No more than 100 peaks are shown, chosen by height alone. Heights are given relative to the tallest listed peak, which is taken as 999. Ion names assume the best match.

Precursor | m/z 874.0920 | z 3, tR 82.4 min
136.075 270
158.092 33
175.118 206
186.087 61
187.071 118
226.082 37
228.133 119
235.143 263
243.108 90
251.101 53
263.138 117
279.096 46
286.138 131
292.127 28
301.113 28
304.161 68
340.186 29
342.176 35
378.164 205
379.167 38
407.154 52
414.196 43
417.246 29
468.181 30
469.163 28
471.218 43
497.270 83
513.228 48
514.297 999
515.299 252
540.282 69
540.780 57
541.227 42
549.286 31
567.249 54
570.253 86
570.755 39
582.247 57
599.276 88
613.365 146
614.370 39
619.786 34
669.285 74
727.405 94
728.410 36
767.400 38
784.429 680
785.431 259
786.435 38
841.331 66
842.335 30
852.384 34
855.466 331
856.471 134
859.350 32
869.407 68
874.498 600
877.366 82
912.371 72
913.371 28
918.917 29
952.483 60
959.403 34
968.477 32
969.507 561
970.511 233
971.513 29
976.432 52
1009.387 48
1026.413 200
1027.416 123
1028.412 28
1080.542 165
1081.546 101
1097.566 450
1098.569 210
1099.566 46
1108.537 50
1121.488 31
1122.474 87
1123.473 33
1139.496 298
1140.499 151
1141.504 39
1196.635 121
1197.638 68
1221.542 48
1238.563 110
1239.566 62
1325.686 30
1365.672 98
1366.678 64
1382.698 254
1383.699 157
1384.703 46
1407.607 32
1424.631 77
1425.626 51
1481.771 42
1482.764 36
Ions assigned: 175.118 -> y1 +R, 304.161 -> y2 +E, 417.246 -> y3 +L, 514.297 -> y4 +P, 613.365 -> y5 +V, 727.405 -> y6 +N, 784.429 -> y7 +G, 855.466 -> y8 +A, 969.507 -> y9 +N, 1097.566 -> y10 +Q, 549.286 -> y10++, 1196.635 -> y11 +V, 1325.686 -> y12 +E, 1382.698 -> y13 +G, 1481.771 -> y14 +V, 263.138 -> b2 +YV, 378.164 -> b3 +D, 541.227 -> b4 +Y, 669.285 -> b5 +Q, 841.331 -> b7 +GD, 912.371 -> b8 +A, 1026.413 -> b9 +N, 1139.496 -> b10 +L, 1238.563 -> b11 +V, 1424.631 -> b13 +GE, 158.092 -> y1-NH3, 497.270 -> y4-NH3, 767.400 -> y7-NH3, 952.483 -> y9-NH3, 1080.542 -> y10-NH3, 540.282 -> y10-H2O++, 1365.672 -> y13-NH3, 1009.387 -> b9-NH3, 1121.488 -> b10-H2O, 1122.474 -> b10-NH3, 1221.542 -> b11-NH3, 1407.607 -> b13-NH3, 235.143 -> a2, 186.087 -> int QG, 187.071 -> int DA, 228.133 -> int NL, 243.108 -> int QN, 251.101 -> int DY-CO, 279.096 -> int DY, 286.138 -> int VGE, 292.127 -> int YQ, 301.113 -> int QGD, 340.186 -> int PLE, 342.176 -> int VQN, 407.154 -> int DYQ, 414.196 -> int DANL, 471.218 -> int EVQN, 136.075 -> immonium Y, 379.167 -> b3 isotope, 515.299 -> y4 isotope, 540.780 -> y10-H2O++ isotope, 614.370 -> y5 isotope, 728.410 -> y6 isotope, 785.431 -> y7 isotope, 786.435 -> y7 2nd isotope, 842.335 -> b7 isotope, 856.471 -> y8 isotope, 913.371 -> b8 isotope, 970.511 -> y9 isotope, 971.513 -> y9 2nd isotope, 1027.416 -> b9 isotope, 1028.412 -> b9 2nd isotope, 1081.546 -> y10-NH3 isotope, 1098.569 -> y10 isotope, 1099.566 -> y10 2nd isotope, 1123.473 -> b10-NH3 isotope, 1140.499 -> b10 isotope, 1141.504 -> b10 2nd isotope, 1197.638 -> y11 isotope, 1239.566 -> b11 isotope, 1366.678 -> y13-NH3 isotope, 1383.699 -> y13 isotope, 1384.703 -> y13 2nd isotope, 1425.626 -> b13 isotope, 1482.764 -> y14 isotope
Shortlist: {"YVDYQGDANLVGEVQNAGNVPLER": "99%"}
PTMs: none | Precursor error: -0.9 ppm | Explained intensity: 87% | Backbone bonds with an ion: 21 of 23 | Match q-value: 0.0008 | Taxon: Nitrososphaera viennensis | Residues the ladder does not order: Y1-V2, G6-D7

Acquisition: organism=Nitrososphaera viennensis EN76. Recorded for this sample: strain: EN76; material: membrane protein complex (ammonia monooxygenase band); treatment: DSSO cross-linking; medium: freshwater medium with ammonium chloride and pyruvate, continuous culture; extract: DDM membrane extract, BN-PAGE band 7. Protease: trypsin. Fragmentation was carried out by HCD, with Q Exactive HF as the instrument.